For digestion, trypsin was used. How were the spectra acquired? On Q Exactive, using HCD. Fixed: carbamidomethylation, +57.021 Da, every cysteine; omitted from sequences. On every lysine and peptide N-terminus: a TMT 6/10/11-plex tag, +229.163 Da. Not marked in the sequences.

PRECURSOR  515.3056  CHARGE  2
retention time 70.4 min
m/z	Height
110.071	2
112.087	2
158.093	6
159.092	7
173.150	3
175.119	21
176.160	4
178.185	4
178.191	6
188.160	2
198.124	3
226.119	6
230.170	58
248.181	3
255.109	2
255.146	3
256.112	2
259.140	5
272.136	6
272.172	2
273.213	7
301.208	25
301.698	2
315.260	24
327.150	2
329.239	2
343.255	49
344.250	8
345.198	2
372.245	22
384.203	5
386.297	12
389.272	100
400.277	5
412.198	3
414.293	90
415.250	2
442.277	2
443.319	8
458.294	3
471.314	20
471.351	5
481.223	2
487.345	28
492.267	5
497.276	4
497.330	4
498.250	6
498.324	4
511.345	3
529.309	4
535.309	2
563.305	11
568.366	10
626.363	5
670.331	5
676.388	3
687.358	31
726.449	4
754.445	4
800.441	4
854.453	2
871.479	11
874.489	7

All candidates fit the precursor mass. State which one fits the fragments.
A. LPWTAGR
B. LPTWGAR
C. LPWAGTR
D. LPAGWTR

The answer is D, LPAGWTR.

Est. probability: 95%
Peak labels: [(112.09, "imm(R-17)"), (158.09, "y1-17"), (159.09, "imm(W)"), (175.12, "y1"), (226.12, "internal-PAG"), (230.17, "cleaved tag"), (259.14, "y2-17"), (315.26, "a1"), (343.26, "b1"), (412.20, "internal-PAGW"), (511.35, "b3"), (568.37, "b4"), (670.33, "y6-17"), (687.36, "y6"), (726.45, "a5"), (754.45, "b5")]